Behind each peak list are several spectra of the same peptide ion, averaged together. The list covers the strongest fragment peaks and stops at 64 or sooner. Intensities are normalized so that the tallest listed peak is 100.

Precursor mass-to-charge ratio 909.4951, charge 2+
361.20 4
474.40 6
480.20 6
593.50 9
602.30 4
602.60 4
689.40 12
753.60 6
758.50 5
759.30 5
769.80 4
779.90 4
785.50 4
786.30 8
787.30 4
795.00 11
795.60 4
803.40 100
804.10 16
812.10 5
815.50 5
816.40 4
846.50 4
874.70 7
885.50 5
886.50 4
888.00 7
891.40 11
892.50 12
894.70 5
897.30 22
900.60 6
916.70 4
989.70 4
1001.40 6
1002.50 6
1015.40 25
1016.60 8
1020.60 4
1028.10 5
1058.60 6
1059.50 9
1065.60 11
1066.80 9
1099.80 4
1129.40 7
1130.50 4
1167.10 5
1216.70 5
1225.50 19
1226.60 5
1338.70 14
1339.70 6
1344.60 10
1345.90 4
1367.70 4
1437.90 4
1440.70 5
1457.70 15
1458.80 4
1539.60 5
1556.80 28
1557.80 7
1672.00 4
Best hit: VLPAVLC(cam)YVNSQLVDK 99%
Chemical formula: C82H136N20O24S; Calculated mass: 1816.9757 Da; Matched intensity: 61%; Bonds covered: 10 of 15; Residues whose order the peaks leave open: V1-V5, Y8-V9
Annotation:
  361.20 y3
  474.40 y4
  480.20 b5
  593.50 b6
  602.30 y5
  689.40 y6
  785.50 y7-H2O
  786.30 y7-NH3
  787.30 y7-NH3+i
  803.40 y7
  885.50 y8-NH3
  900.60 p-H2O^2
  1015.40 b9
  1016.60 b9+i
  1065.60 y9
  1129.40 b10
  1130.50 b10+i
  1216.70 b11
  1225.50 y10
  1226.60 y10+i
  1338.70 y11
  1339.70 y11+i
  1344.60 b12
  1440.70 b13-NH3
  1457.70 b13
  1458.80 b13+i
  1556.80 b14
  1557.80 b14+i
  1672.00 b15

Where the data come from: The sample was obtained from Schizosaccharomyces pombe. Peptide fragmentation: CID. The fragment scans are low resolution (about ±0.5 m/z).